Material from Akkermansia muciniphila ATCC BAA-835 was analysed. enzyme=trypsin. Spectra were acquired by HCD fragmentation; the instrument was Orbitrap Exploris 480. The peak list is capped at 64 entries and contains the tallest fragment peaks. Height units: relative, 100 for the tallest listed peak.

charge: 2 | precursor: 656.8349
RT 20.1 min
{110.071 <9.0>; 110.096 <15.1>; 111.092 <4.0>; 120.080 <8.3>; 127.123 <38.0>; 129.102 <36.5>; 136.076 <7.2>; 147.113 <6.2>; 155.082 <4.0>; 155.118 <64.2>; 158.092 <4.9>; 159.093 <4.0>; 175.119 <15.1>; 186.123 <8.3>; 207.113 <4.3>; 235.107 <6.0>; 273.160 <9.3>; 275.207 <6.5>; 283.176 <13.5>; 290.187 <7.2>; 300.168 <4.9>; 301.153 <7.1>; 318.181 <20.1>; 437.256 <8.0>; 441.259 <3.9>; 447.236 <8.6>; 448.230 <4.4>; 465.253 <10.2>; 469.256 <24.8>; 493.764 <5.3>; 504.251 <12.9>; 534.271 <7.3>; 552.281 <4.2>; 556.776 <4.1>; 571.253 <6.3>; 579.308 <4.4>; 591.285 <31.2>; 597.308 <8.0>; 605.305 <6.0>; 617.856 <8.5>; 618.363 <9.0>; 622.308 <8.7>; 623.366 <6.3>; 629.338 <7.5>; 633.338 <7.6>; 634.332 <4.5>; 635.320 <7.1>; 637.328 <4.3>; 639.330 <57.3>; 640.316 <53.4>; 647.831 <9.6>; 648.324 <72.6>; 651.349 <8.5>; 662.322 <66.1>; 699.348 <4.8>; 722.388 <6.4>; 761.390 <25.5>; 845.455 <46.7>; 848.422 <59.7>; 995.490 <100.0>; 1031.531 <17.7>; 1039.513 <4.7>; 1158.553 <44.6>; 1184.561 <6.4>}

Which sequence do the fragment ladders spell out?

The precursor, m/z 656.8349 with charge state 2+, has neutral mass 1311.655 Da.

Stepping through the y ions from the C-terminus, beginning from water plus a proton (19.018):
y1 175.119: +156.101 = R
y ion 504.251: +329.132 = a gap of unknown composition
y ion 591.285: +87.034 = S
y ion 662.322: +71.037 = A
y ion 761.390: +99.068 = V
y ion 848.422: +87.032 = S
y ion 995.490: +147.068 = F
y ion 1158.553: +163.063 = Y
Step from the last y ion to MH+: 154.11 = K with the terminal +26.02

With a proton (1.007) as the starting point, the b ladder from the N-terminus reads:
b1 155.118: +154.111 = K with the terminal +26.02
b2 318.181: +163.063 = Y
b3 465.253: +147.072 = F
b4 552.281: +87.028 = S
b5 651.349: +99.068 = V
b6 722.388: +71.039 = A

Result: [Delta:H(2)C(2)]-KYFSVAS<gap 329.132>R, incomplete where a mass is shown.

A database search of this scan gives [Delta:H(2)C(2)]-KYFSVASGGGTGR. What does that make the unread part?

329.132: GGGTG, 329.134 by calculation
Peptide mass: 1311.657 Da (calculated).

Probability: 90%
Assignments:
| m/z | ion |
|---|---|
| 120.08 | Imm-F |
| 127.12 | a1 |
| 136.08 | Imm-Y |
| 155.12 | b1 |
| 158.09 | y1-NH3 |
| 175.12 | y1 |
| 207.11 | int. FS-CO |
| 235.11 | int. FS |
| 290.19 | a2 |
| 300.17 | b2-H2O |
| 301.15 | b2-NH3 |
| 318.18 | b2 |
| 437.26 | a3 |
| 465.25 | b3 |
| 504.25 | y6 |
| 534.27 | b4-H2O |
| 552.28 | b4 |
| 591.29 | y7 |
| 633.34 | b5-H2O |
| 647.83 | prec-H2O(2+) |
| 648.32 | prec-NH3(2+) |
| 651.35 | b5 |
| 662.32 | y8 |
| 722.39 | b6 |
| 761.39 | y9 |
| 848.42 | y10 |
| 995.49 | y11 |
| 1158.55 | y12 |